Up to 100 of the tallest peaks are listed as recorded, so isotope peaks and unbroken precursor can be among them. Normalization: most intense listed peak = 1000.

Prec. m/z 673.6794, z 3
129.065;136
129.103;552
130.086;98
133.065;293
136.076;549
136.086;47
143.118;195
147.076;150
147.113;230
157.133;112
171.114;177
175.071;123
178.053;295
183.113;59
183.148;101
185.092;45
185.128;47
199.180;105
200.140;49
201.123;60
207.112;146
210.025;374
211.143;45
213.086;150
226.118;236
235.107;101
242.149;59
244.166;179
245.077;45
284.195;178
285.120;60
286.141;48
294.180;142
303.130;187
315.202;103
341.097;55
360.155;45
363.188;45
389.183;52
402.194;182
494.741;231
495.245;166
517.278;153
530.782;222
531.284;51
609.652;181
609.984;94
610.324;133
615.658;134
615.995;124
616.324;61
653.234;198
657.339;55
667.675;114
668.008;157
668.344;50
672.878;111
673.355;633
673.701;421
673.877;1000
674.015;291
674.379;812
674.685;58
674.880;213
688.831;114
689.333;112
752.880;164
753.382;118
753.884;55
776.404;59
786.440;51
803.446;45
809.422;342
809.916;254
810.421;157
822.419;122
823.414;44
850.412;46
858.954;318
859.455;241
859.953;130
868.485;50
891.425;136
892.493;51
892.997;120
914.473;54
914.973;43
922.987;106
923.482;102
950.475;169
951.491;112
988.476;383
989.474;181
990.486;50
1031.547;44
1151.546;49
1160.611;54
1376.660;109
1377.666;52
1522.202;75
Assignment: SSQVIKPQYPDFTSFFK
Confidence: very high
Mass error: +0.7 ppm; Matched intensity: 41%; Organism: Dictyostelium discoideum
Annotation: 129.103: y1-H2O; 136.076: imm(Y); 988.476: y8; 809.422: y13²⁺; 858.954: y14²⁺; 859.455: y14²⁺ M+1; 494.741: y8²⁺; 147.113: y1; 303.130: b3; 402.194: b4; 989.474: y8 M+1; 495.245: y8²⁺ M+1; 752.880: y12²⁺; 668.008: precursor-NH3³⁺; 517.278: int. KPQY; 147.076: a2; 294.180: y2; 891.425: y7; 615.658: y15³⁺; 859.953: y14²⁺ M+2; 615.995: y15³⁺ M+1; 175.071: b2; 753.382: y12²⁺ M+1; 667.675: precursor-H2O³⁺; 688.831: y11²⁺; 689.333: y11²⁺ M+1; 1376.660: y11; 922.987: y15²⁺; 923.482: y15²⁺ M+1; 130.086: y1-NH3; 616.324: y15³⁺ M+2; 285.120: b3-H2O; 776.404: y6; 753.884: y12²⁺ M+2; 914.473: y15-NH3²⁺; 1377.666: y11 M+1; 389.183: int. PQY; 868.485: b8; 668.344: precursor-NH3³⁺ M+1; 1151.546: y9; 360.155: int. PDF; 1031.547: b9; 914.973: y15-NH3²⁺ M+1

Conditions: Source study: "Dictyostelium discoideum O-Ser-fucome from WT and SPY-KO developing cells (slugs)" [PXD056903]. Sample species: Dictyostelium discoideum. O-fucosylated proteins of Dictyostelium discoideum slugs were captured by immunoprecipitation with anti-O-Ser-fucose antibodies. Wild-type AX3 was compared with a spy knockout lacking the O-fucosyltransferase, using three biological replicates with three technical replicates each. The sample: strain: AX3; genotype: wild type; treatment: immunoprecipitation with anti-O-Ser-fucose antibody; extract: anti-FOS immunoprecipitate. Peptides were produced with trypsin as the protease. Note that the data were acquired on Q Exactive Plus with HCD fragmentation.